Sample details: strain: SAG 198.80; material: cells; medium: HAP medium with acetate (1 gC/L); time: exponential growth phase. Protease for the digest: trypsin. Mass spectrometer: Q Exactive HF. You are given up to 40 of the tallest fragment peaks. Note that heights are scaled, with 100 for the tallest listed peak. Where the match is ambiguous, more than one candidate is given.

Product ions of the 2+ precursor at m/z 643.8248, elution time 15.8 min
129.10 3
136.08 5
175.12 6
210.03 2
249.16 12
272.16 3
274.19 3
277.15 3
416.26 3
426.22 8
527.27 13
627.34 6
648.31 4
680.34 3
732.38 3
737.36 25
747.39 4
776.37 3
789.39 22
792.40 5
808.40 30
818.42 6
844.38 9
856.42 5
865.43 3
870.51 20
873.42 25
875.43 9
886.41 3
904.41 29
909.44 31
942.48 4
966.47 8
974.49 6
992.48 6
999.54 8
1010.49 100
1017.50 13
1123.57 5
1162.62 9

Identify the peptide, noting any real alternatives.
YITTAGNYEVR
P(correct): 0.99
Other possibilities: none found

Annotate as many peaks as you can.
136.08 = imm. Y | 175.12 = y1 | 249.16 = a2 | 274.19 = y2 | 277.15 = b2 | 680.34 = y5 | 737.36 = y6 | 808.40 = y7 | 909.44 = y8 | 992.48 = y9-18 | 1010.49 = y9 | 1123.57 = y10

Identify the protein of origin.
MHD domain-containing protein (PPAR00522_LOCUS14685, A0A7S0V4I6, Polytomella parva), residues 415 to 425.

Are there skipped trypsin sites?
No.